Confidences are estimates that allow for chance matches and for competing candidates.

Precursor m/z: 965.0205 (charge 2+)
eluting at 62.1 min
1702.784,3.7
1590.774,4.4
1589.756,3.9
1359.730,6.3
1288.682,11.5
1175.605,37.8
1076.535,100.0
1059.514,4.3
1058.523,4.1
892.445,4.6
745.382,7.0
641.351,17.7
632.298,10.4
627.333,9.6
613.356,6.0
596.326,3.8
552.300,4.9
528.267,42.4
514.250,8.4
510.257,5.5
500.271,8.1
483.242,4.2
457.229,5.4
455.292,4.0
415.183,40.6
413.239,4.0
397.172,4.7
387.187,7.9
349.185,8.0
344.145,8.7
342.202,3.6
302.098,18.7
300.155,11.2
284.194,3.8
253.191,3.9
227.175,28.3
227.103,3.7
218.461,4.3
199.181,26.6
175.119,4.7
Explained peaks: 175.119 [y1 +R], 349.185 [y3 +SS], 632.298 [y6 +GPE], 745.382 [y7 +L], 892.445 [y8 +F], 1076.535 [y10 +PS], 1175.605 [y11 +V], 1288.682 [y12 +I], 1359.730 [y13 +A], 227.175 [b2 +IL], 455.292 [b4 +ID], 641.351 [b6 +DA], 1058.523 [y10-H2O], 1059.514 [y10-NH3], 552.300 [b5-H2O], 199.181 [a2], 613.356 [a6], 227.103 [int PE], 300.155 [int DAI], 302.098 [int DDA], 342.202 [int LID], 344.145 [int IDD], 415.183 [int IDDA], 457.229 [int LIDD]
Likeliest peptide: ILIDDAIVPSFLGPESSR (0.99)
Mods: none
Formula: C87H141N21O28
Precursor error: +0.5 ppm
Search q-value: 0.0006
Precursor neutral mass: 1928.026 Da

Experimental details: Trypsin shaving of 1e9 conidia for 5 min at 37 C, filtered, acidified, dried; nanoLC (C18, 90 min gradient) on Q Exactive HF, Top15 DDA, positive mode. The sample: material: conidial surface peptides (trypsin shaving); medium: potato dextrose agar. Cleavage enzyme: trypsin. Instrument: Q Exactive HF.